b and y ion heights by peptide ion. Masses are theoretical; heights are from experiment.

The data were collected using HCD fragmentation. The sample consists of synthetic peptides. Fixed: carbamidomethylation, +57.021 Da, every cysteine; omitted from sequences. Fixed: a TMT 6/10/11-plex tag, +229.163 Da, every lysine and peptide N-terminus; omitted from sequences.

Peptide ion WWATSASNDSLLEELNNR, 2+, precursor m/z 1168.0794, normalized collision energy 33
	1919.909 (int. 50) y17+
	1819.870 (int. 20) b14+
	1733.830 (int. 90) y16+
	1690.827 (int. 20) b13+
	1662.793 (int. 120) y15+
	1561.745 (int. 160) y14+
	1474.713 (int. 90) y13+
	1448.701 (int. 50) b11+
	1403.676 (int. 150) y12+
	1335.617 (int. 50) b10+
	1316.644 (int. 60) y11+
	1248.585 (int. 270) b9+
	1202.601 (int. 50) y10+
	1133.558 (int. 60) b8+
	1087.574 (int. 639) y9+
	1019.515 (int. 60) b7+
	1000.542 (int. 50) y8+
	932.483 (int. 170) b6+
	887.458 (int. 100) y7+
	861.446 (int. 180) b5+
	781.376 (int. 20) y14++
	774.414 (int. 390) b4+
	673.366 (int. 490) b3+
	645.331 (int. 320) y5+
	602.329 (int. 549) b2+
	516.289 (int. 280) y4+
	416.250 (int. 999) b1+
	403.205 (int. 110) y3+
	289.162 (int. 70) y2+
	175.119 (int. 140) y1+

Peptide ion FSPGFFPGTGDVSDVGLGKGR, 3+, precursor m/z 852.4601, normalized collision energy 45
	1643.891 (int. 50) y15+
	1546.839 (int. 20) y14+
	1388.770 (int. 40) y12+
	1216.721 (int. 100) y10+
	1117.653 (int. 100) y9+
	1066.556 (int. 20) b8+
	1030.621 (int. 60) y8+
	915.594 (int. 420) y7+
	912.482 (int. 190) b6+
	822.449 (int. 40) y15++
	816.525 (int. 220) y6+
	765.413 (int. 629) b5+
	646.420 (int. 100) y4+
	618.345 (int. 919) b4+
	608.864 (int. 80) y10++
	589.398 (int. 20) y3+
	561.323 (int. 30) b3+
	559.330 (int. 40) y9++
	515.814 (int. 20) y8++
	464.271 (int. 999) b2+
	458.301 (int. 370) y7++
	408.766 (int. 70) y6++
	380.256 (int. 30) y5++
	377.239 (int. 959) b1+
	323.714 (int. 40) y4++
	232.140 (int. 100) y2+
	175.119 (int. 280) y1+

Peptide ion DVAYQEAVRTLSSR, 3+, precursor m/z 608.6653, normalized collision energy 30
	825.438 (int. 200) b13++
	740.399 (int. 400) y13++
	678.366 (int. 400) b4+
	563.315 (int. 200) y5+
	515.303 (int. 599) b3+
	445.264 (int. 999) y8++
	345.197 (int. 400) b1+
	175.119 (int. 599) y1+

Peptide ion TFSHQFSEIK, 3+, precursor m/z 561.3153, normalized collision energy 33
	980.561 (int. 60) y6+
	852.503 (int. 509) y5+
	830.436 (int. 50) b5+
	705.434 (int. 689) y4+
	702.377 (int. 500) b4+
	618.402 (int. 270) y3+
	597.293 (int. 100) b8++
	565.318 (int. 420) b3+
	559.314 (int. 30) y7++
	532.772 (int. 80) b7++
	489.360 (int. 400) y2+
	489.256 (int. 150) b6++
	478.286 (int. 110) b2+
	415.722 (int. 999) b5++
	376.276 (int. 609) y1+
	351.692 (int. 250) b4++